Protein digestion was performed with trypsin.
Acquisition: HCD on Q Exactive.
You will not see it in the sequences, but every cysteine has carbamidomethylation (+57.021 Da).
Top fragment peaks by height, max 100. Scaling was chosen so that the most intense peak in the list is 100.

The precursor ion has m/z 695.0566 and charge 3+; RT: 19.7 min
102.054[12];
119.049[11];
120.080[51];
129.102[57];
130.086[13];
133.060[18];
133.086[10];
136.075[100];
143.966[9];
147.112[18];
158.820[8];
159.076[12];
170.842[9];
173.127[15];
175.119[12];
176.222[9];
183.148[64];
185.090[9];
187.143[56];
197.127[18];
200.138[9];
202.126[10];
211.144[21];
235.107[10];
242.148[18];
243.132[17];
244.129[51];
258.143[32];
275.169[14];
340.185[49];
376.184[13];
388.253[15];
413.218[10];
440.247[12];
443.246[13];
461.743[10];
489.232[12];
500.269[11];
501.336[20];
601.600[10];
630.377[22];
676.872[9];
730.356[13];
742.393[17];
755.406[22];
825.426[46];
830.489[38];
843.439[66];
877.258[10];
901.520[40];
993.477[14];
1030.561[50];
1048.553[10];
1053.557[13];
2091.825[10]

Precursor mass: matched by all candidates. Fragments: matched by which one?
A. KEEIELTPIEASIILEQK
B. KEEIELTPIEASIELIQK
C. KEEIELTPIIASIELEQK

The answer is B. Matched b and y ion counts: 10 for A, 12 for B and 7 for C.

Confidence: firm, 99%
Explained peaks: imm E at 102.05; y1-H2O at 129.10; y1-NH3 at 130.09; y1 at 147.11; b3-H2O 2+ at 185.09; b2 at 258.14; y2 at 275.17; int. PIE at 340.19; y3 at 388.25; b7-H2O 2+ at 413.22; int. SIEL at 443.25; b8-H2O 2+ at 461.74; b4 at 500.27; y4 at 501.34; y5 at 630.38; b6 at 742.39; b7-H2O at 825.43; y7 at 830.49; b7 at 843.44; y8 at 901.52; y9 at 1030.56